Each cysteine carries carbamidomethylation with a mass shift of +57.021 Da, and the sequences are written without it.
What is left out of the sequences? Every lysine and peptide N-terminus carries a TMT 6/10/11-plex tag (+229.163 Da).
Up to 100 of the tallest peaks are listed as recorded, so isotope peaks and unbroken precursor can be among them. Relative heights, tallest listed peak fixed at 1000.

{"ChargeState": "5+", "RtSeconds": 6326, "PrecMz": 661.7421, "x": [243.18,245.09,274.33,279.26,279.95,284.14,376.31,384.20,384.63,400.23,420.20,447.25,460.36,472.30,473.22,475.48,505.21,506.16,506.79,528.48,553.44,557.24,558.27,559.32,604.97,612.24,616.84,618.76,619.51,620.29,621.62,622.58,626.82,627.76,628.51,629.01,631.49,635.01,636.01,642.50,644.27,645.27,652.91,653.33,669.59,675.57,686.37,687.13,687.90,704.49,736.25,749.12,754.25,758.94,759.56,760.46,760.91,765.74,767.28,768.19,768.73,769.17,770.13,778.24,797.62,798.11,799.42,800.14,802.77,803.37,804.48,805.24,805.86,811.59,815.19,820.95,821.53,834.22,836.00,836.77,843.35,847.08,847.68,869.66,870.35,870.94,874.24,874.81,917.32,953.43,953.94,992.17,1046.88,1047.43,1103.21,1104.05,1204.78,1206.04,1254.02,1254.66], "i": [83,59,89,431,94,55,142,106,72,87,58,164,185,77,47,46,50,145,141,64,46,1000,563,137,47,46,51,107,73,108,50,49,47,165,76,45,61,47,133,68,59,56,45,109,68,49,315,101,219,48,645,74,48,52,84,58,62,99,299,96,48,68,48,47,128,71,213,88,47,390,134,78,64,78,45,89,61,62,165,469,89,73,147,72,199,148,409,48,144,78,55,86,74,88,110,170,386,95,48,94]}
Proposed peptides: {"TAAFM[Oxidation]PM[Oxidation]PEVSINRVEGLSDVLEPGEVR": 0.98}
Formula: C140[13C]4H235N36[15N]O47S2; Mass error: +1.8 ppm; Share of listed intensity explained: 26%; Bonds covered: 10 of 27; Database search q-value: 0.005
What each peak is: 274.33 (y2), 460.36 (y4), 557.24 (y5), 279.26 (y5^2), 686.37 (y6), 799.42 (y7), 400.23 (y7^2), 636.01 (y12^2), 765.74 (y21^3), 620.29 (b4), 767.28 (b5), 1103.21 (b18^2), 384.20 (b2-H2O or b5^2), 768.19 (b5 13C)

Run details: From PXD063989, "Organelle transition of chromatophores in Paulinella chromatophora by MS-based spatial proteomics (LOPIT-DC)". Derived from Paulinella chromatophora. Recorded for this sample: material: cells; channels: 10 differential centrifugation fractions plus whole cell lysate. Protease: trypsin. Run on Orbitrap Fusion Lumos, fragmented with CID. Low-resolution MS/MS; allow 0.5 m/z on fragment masses.